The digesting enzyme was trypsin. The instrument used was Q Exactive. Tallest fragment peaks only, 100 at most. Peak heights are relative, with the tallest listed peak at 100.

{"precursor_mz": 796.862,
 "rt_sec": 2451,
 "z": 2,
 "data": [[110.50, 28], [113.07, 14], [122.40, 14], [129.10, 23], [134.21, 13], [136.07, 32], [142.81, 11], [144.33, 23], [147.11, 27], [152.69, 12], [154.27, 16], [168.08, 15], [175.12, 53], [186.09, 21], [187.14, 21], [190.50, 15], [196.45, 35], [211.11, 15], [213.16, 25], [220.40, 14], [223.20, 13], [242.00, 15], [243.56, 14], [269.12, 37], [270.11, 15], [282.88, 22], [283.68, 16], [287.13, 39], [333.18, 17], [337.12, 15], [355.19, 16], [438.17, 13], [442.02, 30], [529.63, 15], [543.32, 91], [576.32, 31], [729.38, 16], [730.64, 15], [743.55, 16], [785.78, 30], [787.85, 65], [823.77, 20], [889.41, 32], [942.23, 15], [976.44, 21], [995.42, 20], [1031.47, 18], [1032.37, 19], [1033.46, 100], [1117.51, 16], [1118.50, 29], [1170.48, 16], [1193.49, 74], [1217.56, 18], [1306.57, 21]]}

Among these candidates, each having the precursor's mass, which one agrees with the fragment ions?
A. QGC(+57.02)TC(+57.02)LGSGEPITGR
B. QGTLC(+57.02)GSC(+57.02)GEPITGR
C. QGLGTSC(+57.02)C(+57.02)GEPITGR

B, QGTLC(+57.02)GSC(+57.02)GEPITGR. Looking at matched b and y ions, we get 5 for A, 11 for B and 6 for C.

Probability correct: 99%
Fragment annotation:
- 168.08: b2-H2O+
- 175.12: y1+
- 186.09: b2+
- 269.12: b3-H2O+
- 270.11: b3-NH3+
- 287.13: b3+
- 333.18: y3+
- 543.32: y5+
- 729.38: y7+
- 787.85: p-H2O++
- 889.41: y8+
- 976.44: y9+
- 1033.46: y10+
- 1193.49: y11+
- 1306.57: y12+